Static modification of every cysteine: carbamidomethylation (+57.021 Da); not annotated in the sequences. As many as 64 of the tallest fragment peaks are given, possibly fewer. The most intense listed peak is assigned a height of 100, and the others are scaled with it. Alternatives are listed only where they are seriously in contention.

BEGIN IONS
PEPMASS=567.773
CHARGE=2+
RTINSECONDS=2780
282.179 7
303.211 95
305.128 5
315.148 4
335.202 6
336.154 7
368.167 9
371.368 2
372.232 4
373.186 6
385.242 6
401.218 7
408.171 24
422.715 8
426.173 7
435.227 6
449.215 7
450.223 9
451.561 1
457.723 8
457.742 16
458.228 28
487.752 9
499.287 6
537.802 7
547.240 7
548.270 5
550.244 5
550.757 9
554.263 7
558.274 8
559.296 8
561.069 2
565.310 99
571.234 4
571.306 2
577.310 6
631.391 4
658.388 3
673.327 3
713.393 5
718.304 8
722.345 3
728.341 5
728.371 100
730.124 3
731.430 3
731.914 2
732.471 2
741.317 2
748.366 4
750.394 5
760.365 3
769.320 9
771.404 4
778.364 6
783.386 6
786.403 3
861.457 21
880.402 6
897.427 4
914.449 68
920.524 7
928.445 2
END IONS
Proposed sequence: GYWYFDKR
Assignment confidence: 99%
Lower-ranked matches: nothing close
Modified residues: none
Assigned peaks: 303.211 (y2) | 565.310 (y4) | 728.371 (y5) | 914.449 (y6) | 457.723 (y6 2+) | 401.218 (y3-NH3) | 897.427 (y6-NH3) | 449.215 (y6-NH3 2+) | 554.263 (internal YFDK)

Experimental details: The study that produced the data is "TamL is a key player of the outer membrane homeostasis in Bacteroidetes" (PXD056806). Derived from Flavobacterium johnsoniae. Sample details: medium: CYE medium. Proteins were digested with trypsin. The data come from timsTOF Pro.